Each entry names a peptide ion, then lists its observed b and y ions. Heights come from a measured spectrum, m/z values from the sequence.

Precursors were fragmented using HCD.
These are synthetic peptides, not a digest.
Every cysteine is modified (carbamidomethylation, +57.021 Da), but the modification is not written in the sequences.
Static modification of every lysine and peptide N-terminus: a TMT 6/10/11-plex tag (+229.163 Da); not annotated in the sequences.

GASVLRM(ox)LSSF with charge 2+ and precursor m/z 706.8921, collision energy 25
166.086 <190> "y1"
253.118 <280> "y2"
287.192 <220> "b1"
340.150 <100> "y3"
358.229 <290> "b2"
407.261 <390> "b6(2+)"
445.261 <180> "b3"
480.779 <180> "b7(2+)"
537.321 <290> "b8(2+)"
580.837 <520> "b9(2+)"
600.270 <90> "y5"
624.353 <1000> "b10(2+)"
657.413 <280> "b5"

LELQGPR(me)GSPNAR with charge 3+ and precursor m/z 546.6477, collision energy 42
175.119 <780> "y1"
229.130 <140> "y4(2+)"
246.156 <110> "y2"
301.156 <20> "y6(2+)"
343.254 <290> "b1"
360.199 <40> "y3"
386.215 <20> "y7(2+)"
434.741 <50> "y8(2+)"
457.252 <360> "y4"
463.252 <70> "y9(2+)"
472.297 <1000> "b2"
519.319 <30> "b7(2+)"
527.281 <60> "y10(2+)"
544.284 <180> "y5"
547.830 <30> "b8(2+)"
583.823 <220> "y11(2+)"
585.381 <530> "b3"
591.346 <460> "b9(2+)"
601.305 <700> "y6"
648.344 <140> "y12(2+)"
696.893 <340> "b11(2+)"
713.440 <230> "b4"
732.412 <190> "b12(2+)"
770.461 <210> "b5"
867.514 <20> "b6"

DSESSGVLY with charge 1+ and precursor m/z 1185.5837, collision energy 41
345.197 <970> "b1"
432.229 <530> "b2"
561.272 <800> "b3"
648.304 <580> "b4"
735.336 <680> "b5"
792.357 <1000> "b6"
891.426 <110> "b7"

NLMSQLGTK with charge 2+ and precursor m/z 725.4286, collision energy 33
344.213 <960> "b1"
376.276 <600> "y1"
457.297 <960> "b2"
477.323 <350> "y2"
534.345 <1000> "y3"
588.338 <850> "b3"
647.429 <660> "y4"
675.370 <520> "b4"
775.488 <340> "y5"
803.428 <750> "b5"
862.520 <980> "y6"
916.512 <560> "b6"
973.534 <250> "b7"
993.560 <840> "y7"
1074.582 <240> "b8"
1106.644 <600> "y8"

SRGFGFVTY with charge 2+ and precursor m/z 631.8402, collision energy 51
182.081 <1000> "y1"
283.129 <222> "y2"
339.200 <74> "b4(2+)"
367.711 <481> "b5(2+)"
441.245 <93> "b6(2+)"
473.303 <74> "b2"
530.325 <148> "b3"
677.393 <370> "b4"
734.415 <907> "b5"
881.483 <185> "b6"

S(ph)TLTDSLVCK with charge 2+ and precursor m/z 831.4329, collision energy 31
376.276 <1000> "y1"
397.169 <140> "b1"
418.249 <40> "y5(2+)"
536.306 <450> "y2"
611.300 <20> "b3"
635.375 <230> "y3"
748.459 <80> "y4"
827.375 <60> "b5"
835.491 <370> "y5"
914.407 <20> "b6"
950.518 <120> "y6"
1051.566 <120> "y7"
1164.650 <50> "y8"
1265.697 <70> "y9"

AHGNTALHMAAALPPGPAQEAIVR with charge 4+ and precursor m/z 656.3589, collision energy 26
175.119 <20> "y1"
387.271 <20> "y3"
411.884 <10> "b10(3+)"
435.563 <60> "b11(3+)"
442.253 <120> "y8(2+)"
458.309 <30> "y4"
459.242 <90> "b12(3+)"
496.936 <20> "b13(3+)"
516.283 <60> "b8(2+)"
519.291 <90> "y10(2+)"
529.287 <20> "b14(3+)"
567.817 <1000> "y11(2+)"
581.803 <70> "b9(2+)"
587.351 <30> "y5"
617.322 <130> "b10(2+)"
638.352 <10> "y19(3+)"
652.840 <340> "b11(2+)"
679.361 <20> "b19(3+)"
688.359 <930> "b12(2+)"
715.410 <60> "y6"
722.376 <20> "b20(3+)"
730.915 <60> "y15(2+)"
744.901 <500> "b13(2+)"
786.447 <30> "y7"
870.464 <30> "b16(2+)"
883.500 <70> "y8"
894.500 <20> "b7"
940.521 <60> "y9"
1037.574 <190> "y10"
1134.627 <30> "y11"

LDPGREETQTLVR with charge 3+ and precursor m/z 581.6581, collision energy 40
175.119 <410> "y1"
274.187 <40> "y2"
343.254 <140> "b1"
384.732 <10> "b5(2+)"
387.271 <20> "y3"
458.281 <1000> "b2"
488.319 <50> "y4"
513.775 <20> "b7(2+)"
564.298 <30> "b8(2+)"
566.309 <20> "y9(2+)"
594.820 <20> "y10(2+)"
612.355 <40> "b4"
616.378 <40> "y5"
628.328 <60> "b9(2+)"
643.347 <900> "y11(2+)"
678.852 <60> "b10(2+)"
717.425 <110> "y6"
735.393 <20> "b11(2+)"
846.468 <70> "y7"
975.511 <100> "y8"

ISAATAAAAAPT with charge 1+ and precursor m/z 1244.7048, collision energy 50
217.118 <70> "y2"
343.254 <810> "b1"
430.286 <1000> "b2"
501.323 <720> "b3"
572.361 <490> "b4"
673.408 <290> "b5"
744.445 <100> "b6"
815.482 <30> "b7"